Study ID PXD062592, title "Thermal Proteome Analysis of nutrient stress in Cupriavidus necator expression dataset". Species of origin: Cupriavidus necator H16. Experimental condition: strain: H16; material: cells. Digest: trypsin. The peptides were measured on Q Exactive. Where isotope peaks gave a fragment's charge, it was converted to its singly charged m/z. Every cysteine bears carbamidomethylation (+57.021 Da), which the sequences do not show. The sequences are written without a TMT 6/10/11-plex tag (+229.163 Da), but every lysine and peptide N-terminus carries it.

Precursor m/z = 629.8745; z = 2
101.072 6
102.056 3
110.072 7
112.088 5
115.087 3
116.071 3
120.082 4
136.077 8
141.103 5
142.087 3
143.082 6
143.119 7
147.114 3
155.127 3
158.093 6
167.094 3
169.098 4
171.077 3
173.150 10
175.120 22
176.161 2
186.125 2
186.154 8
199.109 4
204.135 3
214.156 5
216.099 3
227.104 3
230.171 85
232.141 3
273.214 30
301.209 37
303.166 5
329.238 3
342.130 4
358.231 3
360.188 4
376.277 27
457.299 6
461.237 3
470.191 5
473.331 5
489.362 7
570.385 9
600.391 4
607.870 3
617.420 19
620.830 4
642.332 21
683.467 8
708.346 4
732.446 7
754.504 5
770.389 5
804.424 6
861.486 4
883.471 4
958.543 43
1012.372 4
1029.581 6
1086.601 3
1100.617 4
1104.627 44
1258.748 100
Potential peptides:
  APEDQLK (0.99)
PTMs: only the fixed ones; Elemental formula: C50[13C]8H97N11[15N]2O17; Precursor error: +0.8 ppm; Bond coverage: 6 of 6; Protein match: RNB domain-containing ribonuclease (H16_A3163, Q0K6Y3); Position in protein: 122-128; Order taken from the database: none
Fragment assignments:
m/z 376.277: y1+
m/z 489.362: y2+
m/z 617.420: y3+
m/z 732.446: y4+
m/z 861.486: y5+
m/z 958.543: y6+
m/z 301.209: b1+
m/z 642.332: b4+
m/z 770.389: b5+
m/z 883.471: b6+
m/z 600.391: y3-NH3+
m/z 273.214: a1+
m/z 1258.748: precursor+
m/z 342.130: int(PED)
m/z 470.191: int(PEDQ)
m/z 101.072: immonium Q
m/z 102.056: immonium E
m/z 230.171: intact tag